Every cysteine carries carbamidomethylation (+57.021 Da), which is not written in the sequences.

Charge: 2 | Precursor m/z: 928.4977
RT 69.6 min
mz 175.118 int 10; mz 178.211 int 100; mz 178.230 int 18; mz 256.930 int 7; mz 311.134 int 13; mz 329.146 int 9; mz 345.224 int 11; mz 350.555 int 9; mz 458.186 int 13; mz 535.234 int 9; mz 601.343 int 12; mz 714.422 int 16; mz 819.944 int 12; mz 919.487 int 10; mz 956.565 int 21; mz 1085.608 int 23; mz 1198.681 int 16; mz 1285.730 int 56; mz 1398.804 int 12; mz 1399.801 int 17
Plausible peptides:
#1 EAQELSLEK(gg)LQQAVR [99%]
Mods: a diglycine remnant of ubiquitin on K9
Elemental formula: C78H134N24O28
Theoretical neutral mass: 1854.9799 Da
Precursor error: +0.5 ppm
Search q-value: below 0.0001
From protein: TraB domain-containing protein (TRABD, Q9H4I3)
Residues: 125-139
Taxon: Homo sapiens
Order taken from the database: E1-Q3, A13-V14
Ions assigned:
- 1285.730: y10
- 1085.608: y8
- 956.565: y7
- 1399.801: y11 iso1
- 1198.681: y9
- 714.422: y6
- 458.186: b4
- 311.134: b3-H2O
- 1398.804: y11
- 601.343: y5
- 819.944: y13-NH3++
- 345.224: y3
- 919.487: precursor-H2O++
- 175.118: y1
- 329.146: b3

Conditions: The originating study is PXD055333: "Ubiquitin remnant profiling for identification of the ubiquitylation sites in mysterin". In terms of species, the sample is from Homo sapiens. Sample details: strain: HEK293T; material: cells; genotype: mysterin RING finger mutant (H4014N) overexpression; extract: K-ε-GG ubiquitin remnant peptide enrichment. Protease: trypsin. Recorded with HCD fragmentation (instrument: Orbitrap Fusion Lumos).